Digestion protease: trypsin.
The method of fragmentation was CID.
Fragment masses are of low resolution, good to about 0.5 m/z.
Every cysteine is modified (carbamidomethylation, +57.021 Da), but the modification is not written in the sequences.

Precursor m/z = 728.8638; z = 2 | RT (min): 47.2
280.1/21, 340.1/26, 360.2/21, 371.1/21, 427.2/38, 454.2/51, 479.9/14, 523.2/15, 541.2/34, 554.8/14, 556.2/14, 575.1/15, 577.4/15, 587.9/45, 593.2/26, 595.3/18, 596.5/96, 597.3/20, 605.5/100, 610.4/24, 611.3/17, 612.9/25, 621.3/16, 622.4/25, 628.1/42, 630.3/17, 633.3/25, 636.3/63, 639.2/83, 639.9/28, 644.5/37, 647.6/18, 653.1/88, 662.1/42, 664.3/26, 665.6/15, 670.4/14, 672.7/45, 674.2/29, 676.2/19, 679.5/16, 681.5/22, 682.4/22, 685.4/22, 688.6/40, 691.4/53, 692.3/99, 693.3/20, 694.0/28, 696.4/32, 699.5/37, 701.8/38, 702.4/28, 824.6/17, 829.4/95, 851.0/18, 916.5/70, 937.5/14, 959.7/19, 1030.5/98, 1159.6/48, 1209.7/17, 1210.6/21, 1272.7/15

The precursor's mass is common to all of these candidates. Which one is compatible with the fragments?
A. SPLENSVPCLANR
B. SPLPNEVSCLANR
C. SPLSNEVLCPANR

A = SPLENSVPCLANR. Matched b and y ions: 13 for A, 7 for B and 8 for C.

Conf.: 98%
Annotation:
360.2 y3 +ANR
633.3 y5 +CL
829.4 y7 +VP
916.5 y8 +S
1030.5 y9 +N
1159.6 y10 +E
1272.7 y11 +L
685.4 y12(2+) +P
427.2 b4
541.2 b5 +N
280.1 b3-H2O
523.2 b5-H2O